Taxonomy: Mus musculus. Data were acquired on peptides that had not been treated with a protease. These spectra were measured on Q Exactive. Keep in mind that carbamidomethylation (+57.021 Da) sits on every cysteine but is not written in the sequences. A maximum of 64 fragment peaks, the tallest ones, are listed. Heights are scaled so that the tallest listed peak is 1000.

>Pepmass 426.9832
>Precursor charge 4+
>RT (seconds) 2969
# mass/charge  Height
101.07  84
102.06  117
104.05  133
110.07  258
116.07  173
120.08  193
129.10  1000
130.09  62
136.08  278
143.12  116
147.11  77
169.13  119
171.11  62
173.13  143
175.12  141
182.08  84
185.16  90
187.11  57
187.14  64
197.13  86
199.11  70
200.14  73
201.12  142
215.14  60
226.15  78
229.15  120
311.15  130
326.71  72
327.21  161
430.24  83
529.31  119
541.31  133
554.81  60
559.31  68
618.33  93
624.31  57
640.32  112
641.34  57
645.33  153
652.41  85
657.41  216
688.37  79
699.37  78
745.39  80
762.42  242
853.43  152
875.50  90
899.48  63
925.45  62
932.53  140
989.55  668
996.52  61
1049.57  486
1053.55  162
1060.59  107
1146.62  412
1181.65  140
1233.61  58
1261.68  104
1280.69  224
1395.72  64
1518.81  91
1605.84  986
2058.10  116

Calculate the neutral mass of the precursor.
It comes to 1703.904 Da, via (m/z − 1.00728) × 4.

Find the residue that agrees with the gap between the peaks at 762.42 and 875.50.
For a gap of 113.08, the match is leucine or isoleucine (L/I), with residue mass 113.08.

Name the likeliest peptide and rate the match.
1) VSRTSGGAGGLGSLRSSR (confidence 99%)

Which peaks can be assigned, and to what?
175.12 y1, 187.11 b2, 559.31 y12(2+), 645.33 b7, 688.37 y6-NH3, 745.39 y7-NH3, 762.42 y7, 875.50 y8, 932.53 y9, 989.55 y10, 1060.59 y11, 1518.81 y16, 1605.84 y17

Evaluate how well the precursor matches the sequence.
The calculated m/z equals 426.9829; accordingly, the error equals +0.6 ppm.

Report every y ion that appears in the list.
y1, y7, y8, y9, y10, y11, y12, y16 and y17.

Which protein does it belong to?
Desmin (Des, P31001), residues 56 to 73.

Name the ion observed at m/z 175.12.
That peak, m/z 175.12, is y1: the last residue (R), charge 1+.